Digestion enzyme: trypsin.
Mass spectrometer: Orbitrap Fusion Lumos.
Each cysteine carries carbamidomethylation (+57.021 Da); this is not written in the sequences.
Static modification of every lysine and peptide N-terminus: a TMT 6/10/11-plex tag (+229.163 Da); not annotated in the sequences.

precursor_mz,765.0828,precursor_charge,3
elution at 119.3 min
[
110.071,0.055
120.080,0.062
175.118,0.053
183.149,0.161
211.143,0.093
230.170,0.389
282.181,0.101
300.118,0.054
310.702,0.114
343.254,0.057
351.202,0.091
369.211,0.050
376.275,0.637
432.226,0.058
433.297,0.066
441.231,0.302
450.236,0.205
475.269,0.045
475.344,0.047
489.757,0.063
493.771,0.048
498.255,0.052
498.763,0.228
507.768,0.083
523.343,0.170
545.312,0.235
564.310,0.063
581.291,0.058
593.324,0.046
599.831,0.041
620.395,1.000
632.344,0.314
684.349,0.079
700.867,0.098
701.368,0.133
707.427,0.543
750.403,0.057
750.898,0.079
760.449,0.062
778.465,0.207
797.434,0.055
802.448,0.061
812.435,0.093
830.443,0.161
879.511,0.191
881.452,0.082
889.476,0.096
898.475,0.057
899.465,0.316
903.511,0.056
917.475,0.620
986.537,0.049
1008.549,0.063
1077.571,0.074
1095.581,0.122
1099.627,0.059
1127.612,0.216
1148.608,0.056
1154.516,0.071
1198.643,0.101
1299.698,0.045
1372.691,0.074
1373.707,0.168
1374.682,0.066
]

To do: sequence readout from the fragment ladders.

The precursor at m/z 765.0828, charge 3+, has a neutral mass of 2292.227 Da.

y-ion series, C-terminus onward, starting at 19.018 (water plus a proton):
y1 376.275: +357.257 = K(+229.16)
y2 523.343: +147.068 = F
y3 620.395: +97.052 = P
y4 707.427: +87.032 = S
y5 778.465: +71.038 = A
y6 879.511: +101.046 = T
y7 1008.549: +129.038 = E
y8 1095.581: +87.032 = S
From the last y ion to the whole peptide (MH+): 1197.65 = a gap, not read here

Starting from a proton (1.007), the b series reads from the N-terminus:
b? 545.312: +544.305 = a gap that may be E + W, after taking off the terminal +229.16 (this step gives no order)
b? 632.344: +87.032 = S
b? 830.443: +198.099 = a gap that may be P + T (this step gives no order)
b? 917.475: +87.032 = S
b? 1127.612: +210.137 = a gap that may be L/I + P (this step gives no order)
b? 1198.643: +71.031 = A

From these steps alone: [544.305 Da]S[198.099 Da]S[210.137 Da]ASETASPFK.

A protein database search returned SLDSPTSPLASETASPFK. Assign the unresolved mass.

- (+229.16)-SLD: calculated 544.306, observed 544.305
- PT: calculated 198.100, observed 198.099
- PL: calculated 210.137, observed 210.137
Calculated mass 2292.225 Da; observed 2292.227 Da.

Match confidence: almost certain, 99%
Explained peaks:
mz,ion
620.395,y3
376.275,y1
917.475,b7
707.427,y4
230.170,cleaved tag
899.465,b7-H2O
632.344,b4
545.312,b3
1127.612,b9
778.465,y5
879.511,y6
523.343,y2
183.149,internal PL-CO
830.443,b6
1095.581,y8
310.702,y3++
1198.643,b10
282.181,internal PLA
889.476,a7
812.435,b6-H2O
211.143,internal PL
1077.571,y8-H2O
1008.549,y7
120.080,immonium F
760.449,y5-H2O
802.448,a6
1148.608,y9-H2O
300.118,internal DSP
498.255,internal PLASE
369.211,internal SPLA